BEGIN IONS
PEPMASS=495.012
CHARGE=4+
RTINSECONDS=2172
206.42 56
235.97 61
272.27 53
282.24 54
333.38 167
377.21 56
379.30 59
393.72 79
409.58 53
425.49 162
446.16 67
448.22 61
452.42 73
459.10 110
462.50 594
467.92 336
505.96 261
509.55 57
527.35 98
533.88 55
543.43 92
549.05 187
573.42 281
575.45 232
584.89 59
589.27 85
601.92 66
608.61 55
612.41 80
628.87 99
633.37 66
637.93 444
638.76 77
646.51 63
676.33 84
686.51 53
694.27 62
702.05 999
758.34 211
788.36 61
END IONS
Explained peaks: y3 at 333.38, y4 at 462.50, b8²⁺ at 509.55, b9²⁺ at 573.42, y5 at 575.45, y14³⁺ at 589.27, b10²⁺ at 637.93, y6-NH3 at 686.51, b11²⁺ at 702.05, b12²⁺ at 758.34
Ranking: {"IVRSEREFQEQLESAR": "99%"}
Mods: none | Formula: C83H137N27O29 | Monoisotopic mass: 1976.0076 Da | Share of listed intensity explained: 53% | Backbone bonds with an ion: 7 of 15 | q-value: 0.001 | Order not shown by the fragments: I1-V2, R3-F8, S14-R16

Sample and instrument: Sample origin: Mus musculus. Enzymatic digestion was performed using trypsin. For these measurements the instrument was LTQ Orbitrap Discovery and fragmentation was done by CID. Fragment m/z values are accurate only to about 0.5.